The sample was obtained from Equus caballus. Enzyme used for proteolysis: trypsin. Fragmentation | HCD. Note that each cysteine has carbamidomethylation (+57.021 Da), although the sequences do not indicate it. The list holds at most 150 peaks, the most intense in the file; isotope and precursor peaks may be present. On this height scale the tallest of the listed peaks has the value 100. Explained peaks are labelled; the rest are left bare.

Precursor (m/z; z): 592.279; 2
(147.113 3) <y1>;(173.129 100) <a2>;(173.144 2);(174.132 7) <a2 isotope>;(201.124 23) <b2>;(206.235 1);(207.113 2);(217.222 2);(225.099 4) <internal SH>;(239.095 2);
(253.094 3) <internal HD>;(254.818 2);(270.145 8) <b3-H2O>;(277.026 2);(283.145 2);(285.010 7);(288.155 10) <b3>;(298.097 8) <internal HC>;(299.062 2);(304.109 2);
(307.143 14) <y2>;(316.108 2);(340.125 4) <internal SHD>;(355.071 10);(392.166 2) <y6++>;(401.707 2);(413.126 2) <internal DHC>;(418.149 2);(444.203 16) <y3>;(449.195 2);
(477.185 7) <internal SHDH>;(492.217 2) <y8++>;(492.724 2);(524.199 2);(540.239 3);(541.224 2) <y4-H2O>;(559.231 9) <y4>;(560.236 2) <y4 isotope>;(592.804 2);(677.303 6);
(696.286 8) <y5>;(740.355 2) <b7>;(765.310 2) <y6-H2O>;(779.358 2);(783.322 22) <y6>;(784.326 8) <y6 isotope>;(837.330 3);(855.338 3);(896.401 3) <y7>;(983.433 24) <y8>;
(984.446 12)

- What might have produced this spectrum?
  SISISHDHCK - 0.99

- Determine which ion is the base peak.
  Peak m/z 173.129 -> a2: the first 2 residues (SI), charge 1+, minus CO.